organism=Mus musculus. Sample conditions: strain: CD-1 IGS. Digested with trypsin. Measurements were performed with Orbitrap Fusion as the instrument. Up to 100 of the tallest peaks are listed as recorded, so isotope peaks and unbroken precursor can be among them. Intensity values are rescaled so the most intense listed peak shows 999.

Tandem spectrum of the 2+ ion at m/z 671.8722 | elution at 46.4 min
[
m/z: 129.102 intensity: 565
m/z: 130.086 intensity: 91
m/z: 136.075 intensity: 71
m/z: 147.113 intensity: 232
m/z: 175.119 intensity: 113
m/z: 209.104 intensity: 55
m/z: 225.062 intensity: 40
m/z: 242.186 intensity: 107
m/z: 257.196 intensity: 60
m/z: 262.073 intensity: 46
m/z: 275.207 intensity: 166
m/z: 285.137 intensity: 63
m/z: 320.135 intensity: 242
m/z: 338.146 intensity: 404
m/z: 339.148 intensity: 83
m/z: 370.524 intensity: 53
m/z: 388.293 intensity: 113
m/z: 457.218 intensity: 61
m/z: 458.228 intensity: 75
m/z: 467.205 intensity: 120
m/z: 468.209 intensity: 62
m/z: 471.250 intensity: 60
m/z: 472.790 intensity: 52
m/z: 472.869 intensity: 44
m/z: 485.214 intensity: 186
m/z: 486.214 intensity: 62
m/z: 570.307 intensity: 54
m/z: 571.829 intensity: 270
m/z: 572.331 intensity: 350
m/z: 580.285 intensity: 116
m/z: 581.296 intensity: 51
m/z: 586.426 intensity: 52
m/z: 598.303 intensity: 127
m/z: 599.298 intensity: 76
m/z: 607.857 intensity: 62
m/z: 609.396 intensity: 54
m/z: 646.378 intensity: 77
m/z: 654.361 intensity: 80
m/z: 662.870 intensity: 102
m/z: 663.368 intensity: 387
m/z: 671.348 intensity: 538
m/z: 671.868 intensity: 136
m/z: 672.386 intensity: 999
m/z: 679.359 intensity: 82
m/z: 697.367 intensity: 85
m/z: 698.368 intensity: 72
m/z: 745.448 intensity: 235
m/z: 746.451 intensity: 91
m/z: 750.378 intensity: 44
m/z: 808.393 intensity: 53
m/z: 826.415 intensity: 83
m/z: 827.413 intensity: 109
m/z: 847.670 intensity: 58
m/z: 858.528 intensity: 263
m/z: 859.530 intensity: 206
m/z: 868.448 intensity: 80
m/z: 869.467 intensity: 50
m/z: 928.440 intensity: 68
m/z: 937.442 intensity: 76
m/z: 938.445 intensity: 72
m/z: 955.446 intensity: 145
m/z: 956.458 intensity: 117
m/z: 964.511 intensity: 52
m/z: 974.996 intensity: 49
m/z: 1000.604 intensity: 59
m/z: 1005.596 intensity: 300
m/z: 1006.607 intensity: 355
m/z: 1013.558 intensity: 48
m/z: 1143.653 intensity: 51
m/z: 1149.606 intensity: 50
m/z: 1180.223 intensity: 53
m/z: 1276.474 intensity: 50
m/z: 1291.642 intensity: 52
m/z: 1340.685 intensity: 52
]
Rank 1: EAHFLVEELKK (confidence 99%)
Modifications: none
Explained intensity: 66%
Backbone bonds with an ion: 9 of 10
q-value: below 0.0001
From protein: Cytochrome P450 2E1 (Cyp2e1, Q05421)
Location: 150-160
Taxon: Mus musculus
Peaks accounted for:
mz,ion
147.113,y1
275.207,y2
388.293,y3
646.378,y5
745.448,y6
858.528,y7
1005.596,y8
571.829,y9 2+
338.146,b3
485.214,b4
598.303,b5
697.367,b6
826.415,b7
955.446,b8
129.102,y1-H2O
130.086,y1-NH3
257.196,y2-H2O
320.135,b3-H2O
467.205,b4-H2O
580.285,b5-H2O
679.359,b6-H2O
808.393,b7-H2O
937.442,b8-H2O
457.218,a4
570.307,a5
662.870,precursor-H2O 2+
663.368,precursor-NH3 2+
671.868,precursor 2+
209.104,internal AH
242.186,internal LK
285.137,internal HF
339.148,b3 M+1
468.209,b4-H2O M+1
486.214,b4 M+1
572.331,y9 2+ M+1
698.368,b6 M+1
746.451,y6 M+1
859.530,y7 M+1
938.445,b8-H2O M+1
956.458,b8 M+1
1006.607,y8 M+1